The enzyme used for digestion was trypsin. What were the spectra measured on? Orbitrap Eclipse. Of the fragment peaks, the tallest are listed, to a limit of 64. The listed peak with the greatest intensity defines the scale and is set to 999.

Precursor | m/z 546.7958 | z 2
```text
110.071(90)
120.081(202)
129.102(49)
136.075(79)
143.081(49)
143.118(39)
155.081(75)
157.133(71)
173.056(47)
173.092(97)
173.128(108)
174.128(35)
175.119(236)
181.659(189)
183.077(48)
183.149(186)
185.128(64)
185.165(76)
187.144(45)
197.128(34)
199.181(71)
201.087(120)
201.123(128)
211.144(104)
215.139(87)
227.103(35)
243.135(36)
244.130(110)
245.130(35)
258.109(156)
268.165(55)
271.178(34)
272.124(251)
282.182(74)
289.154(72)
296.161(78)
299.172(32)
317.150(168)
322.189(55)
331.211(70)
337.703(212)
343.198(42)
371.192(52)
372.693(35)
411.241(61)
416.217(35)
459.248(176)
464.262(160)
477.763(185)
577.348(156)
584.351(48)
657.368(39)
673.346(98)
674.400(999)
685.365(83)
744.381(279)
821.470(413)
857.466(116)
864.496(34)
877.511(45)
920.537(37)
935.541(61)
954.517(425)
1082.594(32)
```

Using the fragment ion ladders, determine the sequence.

Precursor (2+) at m/z 546.7958: neutral mass 1091.577 Da.

The y-ion series, read from the C-terminus, with a start of 19.018 (water plus a proton):
y1 175.119: +156.101 = R
y2 322.189: +147.070 = F
y4 464.262: +142.073 = possibly A + A
y5 577.348: +113.086 = L/I
y6 674.400: +97.052 = P
y7 821.470: +147.070 = F
y8 920.537: +99.067 = V
MH+ - last y ion: 172.05 = a gap, perhaps D + G

b-ion series, N-terminus onward, starting at 1.007 (a proton):
b2 173.056: +172.049 = a gap, perhaps D + G
b3 272.124: +99.068 = V

Together the steps give [172.049 Da]VFPL[142.073 Da]FR, with each open stretch written as its mass. Any L could be I.

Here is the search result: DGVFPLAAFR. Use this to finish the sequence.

172.049 Da is DG, whose residues add up to 172.048.
142.073 Da is AA, whose residues add up to 142.074.
The whole peptide comes to 1091.576 Da, against 1091.577 measured.

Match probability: 0.99
Peak assignments:
120.081 imm. F
143.081 internal-AA
157.133 internal-LA-CO
173.056 b2
175.119 y1
183.149 internal-PL-CO
185.128 internal-LA
211.144 internal-PL
244.130 a3
245.130 internal-FP
272.124 b3
282.182 internal-PLA
322.189 y2
337.703 y6++
411.241 y7++
464.262 y4
577.348 y5
657.368 y6-NH3
674.400 y6
821.470 y7
920.537 y8